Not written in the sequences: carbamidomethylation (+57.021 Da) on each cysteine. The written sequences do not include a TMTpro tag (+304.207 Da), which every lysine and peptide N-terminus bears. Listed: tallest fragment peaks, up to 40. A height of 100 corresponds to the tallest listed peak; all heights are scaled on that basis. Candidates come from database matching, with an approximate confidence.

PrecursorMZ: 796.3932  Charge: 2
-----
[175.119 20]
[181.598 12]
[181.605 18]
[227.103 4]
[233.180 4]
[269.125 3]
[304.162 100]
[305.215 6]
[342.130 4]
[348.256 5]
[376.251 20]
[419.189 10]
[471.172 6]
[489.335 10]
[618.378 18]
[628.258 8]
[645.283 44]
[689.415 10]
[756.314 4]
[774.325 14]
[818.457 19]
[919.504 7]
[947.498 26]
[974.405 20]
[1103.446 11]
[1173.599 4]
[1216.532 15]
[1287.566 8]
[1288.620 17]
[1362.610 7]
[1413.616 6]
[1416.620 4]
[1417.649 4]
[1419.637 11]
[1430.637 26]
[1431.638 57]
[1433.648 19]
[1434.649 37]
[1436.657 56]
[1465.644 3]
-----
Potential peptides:
1. ALEAEEPEDER, high, 99%
Chemical formula: C60[13C]7H107N15[15N]2O27
Calculated mass: 1590.7698 Da
Error: +1.3 ppm
Bonds covered: 9 of 10
Protein match: Heterogeneous nuclear ribonucleoprotein U-like protein 1 (Hnrnpul1, Q8VDM6)
Protein's organism: Mus musculus
Observed mass: 1590.772 Da
Cleavage: one end was not made by the enzyme
Residues whose order the peaks leave open: P7-E8
Labelled peaks: y1 175.119 | y2 304.162 | y3 419.189 | y5 645.283 | y6 774.325 | y8 974.405 | y9 1103.446 | y10 1216.532 | b1 376.251 | b2 489.335 | b3 618.378 | b4 689.415 | b5 818.457 | b6 947.498 | b8 1173.599 | b9 1288.620 | y5-NH3 628.258 | y6-H2O 756.314 | a1 348.256 | a6 919.504 | int. EP 227.103 | int. PED 342.130 | int. EPED 471.172 | intact tag 305.215

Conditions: This one is from Mus musculus. Sample details: multiplex: pooled TMTpro-16plex channels of mixed experimental conditions. The digestion used trypsin. Fragmentation by HCD; spectra measured on Orbitrap Eclipse.